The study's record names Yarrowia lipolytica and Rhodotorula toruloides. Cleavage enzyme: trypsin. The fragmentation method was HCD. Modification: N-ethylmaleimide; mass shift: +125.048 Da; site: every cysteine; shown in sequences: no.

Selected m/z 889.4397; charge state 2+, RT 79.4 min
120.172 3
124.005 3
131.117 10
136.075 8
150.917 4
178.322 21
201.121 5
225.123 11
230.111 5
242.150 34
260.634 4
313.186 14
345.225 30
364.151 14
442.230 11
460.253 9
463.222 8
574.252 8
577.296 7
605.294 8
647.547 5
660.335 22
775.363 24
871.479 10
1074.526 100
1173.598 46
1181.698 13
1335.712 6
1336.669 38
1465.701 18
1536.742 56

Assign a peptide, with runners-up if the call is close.
IQAEYVWIDAEN[Deamidated]GLR 99%

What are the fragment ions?
136.08,immonium Y
225.12,b2-NH3
242.15,b2
313.19,b3
345.23,y3
364.15,int. AEY
442.23,b4
460.25,y4
463.22,int. AEYV
577.30,a5
605.29,b5
660.34,y6
775.36,y7
1074.53,y9
1173.60,y10
1336.67,y11
1465.70,y12
1536.74,y13

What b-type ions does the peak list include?
b2, b3, b4 and b5.

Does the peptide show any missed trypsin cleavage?
Missed cleavages: none.

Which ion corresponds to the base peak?
m/z 1074.526, ion y9, the last 9 residues (WIDAENGLR), charge 1+.

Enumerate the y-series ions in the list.
y3, y4, y6, y7, y9, y10, y11, y12 and y13.